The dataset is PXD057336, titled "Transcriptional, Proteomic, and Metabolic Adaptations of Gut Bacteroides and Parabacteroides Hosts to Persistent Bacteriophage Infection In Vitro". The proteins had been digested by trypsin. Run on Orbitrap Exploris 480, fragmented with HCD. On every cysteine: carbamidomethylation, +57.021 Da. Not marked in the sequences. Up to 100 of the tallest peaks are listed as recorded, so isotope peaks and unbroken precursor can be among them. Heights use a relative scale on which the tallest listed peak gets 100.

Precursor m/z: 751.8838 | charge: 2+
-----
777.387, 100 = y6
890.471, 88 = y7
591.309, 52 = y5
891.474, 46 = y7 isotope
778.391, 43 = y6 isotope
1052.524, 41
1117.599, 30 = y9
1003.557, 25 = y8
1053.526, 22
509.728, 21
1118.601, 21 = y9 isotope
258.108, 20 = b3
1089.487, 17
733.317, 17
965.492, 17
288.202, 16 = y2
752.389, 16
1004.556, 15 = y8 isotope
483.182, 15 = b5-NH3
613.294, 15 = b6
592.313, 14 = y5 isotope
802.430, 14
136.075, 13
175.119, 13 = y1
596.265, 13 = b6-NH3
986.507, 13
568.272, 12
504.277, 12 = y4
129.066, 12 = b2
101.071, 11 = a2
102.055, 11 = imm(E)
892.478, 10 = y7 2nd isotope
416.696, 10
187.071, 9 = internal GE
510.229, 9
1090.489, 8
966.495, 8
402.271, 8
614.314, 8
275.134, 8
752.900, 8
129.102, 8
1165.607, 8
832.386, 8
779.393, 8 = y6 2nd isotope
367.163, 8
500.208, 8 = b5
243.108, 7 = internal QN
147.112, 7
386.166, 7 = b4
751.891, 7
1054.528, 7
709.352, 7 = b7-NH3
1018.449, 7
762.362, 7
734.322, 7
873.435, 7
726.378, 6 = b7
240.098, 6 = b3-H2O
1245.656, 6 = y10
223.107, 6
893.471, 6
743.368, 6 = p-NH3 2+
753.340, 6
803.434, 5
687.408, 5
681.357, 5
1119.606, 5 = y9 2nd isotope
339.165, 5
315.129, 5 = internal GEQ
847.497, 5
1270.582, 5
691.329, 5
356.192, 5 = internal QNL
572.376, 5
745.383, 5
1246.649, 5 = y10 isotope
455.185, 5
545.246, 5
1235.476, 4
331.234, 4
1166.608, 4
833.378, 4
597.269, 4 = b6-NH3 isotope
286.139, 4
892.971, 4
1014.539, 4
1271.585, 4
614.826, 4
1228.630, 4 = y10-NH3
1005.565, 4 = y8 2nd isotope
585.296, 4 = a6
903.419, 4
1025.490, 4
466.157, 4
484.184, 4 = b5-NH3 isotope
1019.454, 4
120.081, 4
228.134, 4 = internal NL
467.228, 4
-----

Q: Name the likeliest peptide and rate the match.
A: AGEQNLLWSSEIR
Estimated confidence: 99%
Likely co-fragmented peptide: M[+15.9949]KAEEQVADAISYDDAVAALK, charge 3, m/z 752.03; its peaks: 147.112: y1 | 331.234: y3 | 402.271: y4 | 572.376: y6 | 687.408: y7 | 733.317: b6 | 802.430: y8 | 832.386: b7 | 903.419: b8 | 965.492: y9 | 1018.449: b9 | 1052.524: y10 | 1089.487: b10 | 1165.607: y11